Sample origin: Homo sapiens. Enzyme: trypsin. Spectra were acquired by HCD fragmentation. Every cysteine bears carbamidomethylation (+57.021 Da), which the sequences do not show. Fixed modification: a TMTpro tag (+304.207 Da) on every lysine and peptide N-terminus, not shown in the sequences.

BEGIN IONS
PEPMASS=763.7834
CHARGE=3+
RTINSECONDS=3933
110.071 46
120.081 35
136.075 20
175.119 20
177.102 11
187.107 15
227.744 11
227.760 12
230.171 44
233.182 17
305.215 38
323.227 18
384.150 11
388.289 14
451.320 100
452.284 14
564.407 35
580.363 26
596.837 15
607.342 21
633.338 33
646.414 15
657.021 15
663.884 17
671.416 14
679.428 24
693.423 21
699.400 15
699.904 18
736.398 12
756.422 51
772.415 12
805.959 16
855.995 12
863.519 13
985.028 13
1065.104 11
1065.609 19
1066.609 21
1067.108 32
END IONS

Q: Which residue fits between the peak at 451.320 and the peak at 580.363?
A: The match is glutamate (E): gap 129.043, residue mass 129.043.

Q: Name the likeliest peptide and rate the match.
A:
* NLRPNWQLANVVEK - confident

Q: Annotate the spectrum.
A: 451.320 y1, 756.422 b10^2, 305.215 cleaved tag, 580.363 y2, 679.428 y3, 607.342 b7^2, 699.904 b9^2 iso1, 663.884 b8^2, 805.959 b11^2, 699.400 b9^2, 671.416 b3-NH3